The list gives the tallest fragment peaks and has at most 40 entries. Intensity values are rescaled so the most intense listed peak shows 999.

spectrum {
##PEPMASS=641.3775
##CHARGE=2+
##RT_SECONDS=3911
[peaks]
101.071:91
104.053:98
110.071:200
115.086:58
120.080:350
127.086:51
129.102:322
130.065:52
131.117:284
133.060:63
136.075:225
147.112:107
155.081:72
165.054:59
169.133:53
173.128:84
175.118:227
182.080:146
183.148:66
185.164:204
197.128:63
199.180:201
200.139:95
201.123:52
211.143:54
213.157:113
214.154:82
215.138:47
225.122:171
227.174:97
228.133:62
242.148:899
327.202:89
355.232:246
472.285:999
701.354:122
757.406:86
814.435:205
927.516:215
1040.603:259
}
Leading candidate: IQILLNDPSLR
Reliability: confident
Mods: none
Elemental formula: C57H100N16O17
Backbone bonds with an ion: 6 of 10
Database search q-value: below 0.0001
Taxon: Nitrospira moscoviensis
Order taken from the database: I1-Q2, N6-D7, P8-L10
Fragment annotation:
* 101.071 = Imm-Q
* 173.128 = int. SL-CO
* 175.118 = y1+
* 199.180 = int. IL-CO
* 200.139 = int. LN-CO
* 201.123 = int. SL
* 214.154 = a2+
* 225.122 = b2-NH3+
* 227.174 = int. IL
* 228.133 = int. LN
* 242.148 = b2+
* 355.232 = b3+
* 472.285 = y4+
* 701.354 = y6+
* 814.435 = y7+
* 927.516 = y8+
* 1040.603 = y9+

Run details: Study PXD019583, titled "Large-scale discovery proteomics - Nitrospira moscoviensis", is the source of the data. organism=Nitrospira moscoviensis. Sample conditions: run type: fraction series; strain: M-1; genome: NZ_CP011801.1; material: cells; medium: NOB mineral salts medium with nitrite; setting: membrane bioreactor, steady state; extract: soluble protein fraction, high pH reversed-phase fractionated; fraction: high pH fraction 6. The sample was digested using trypsin. Source instrument: Q Exactive.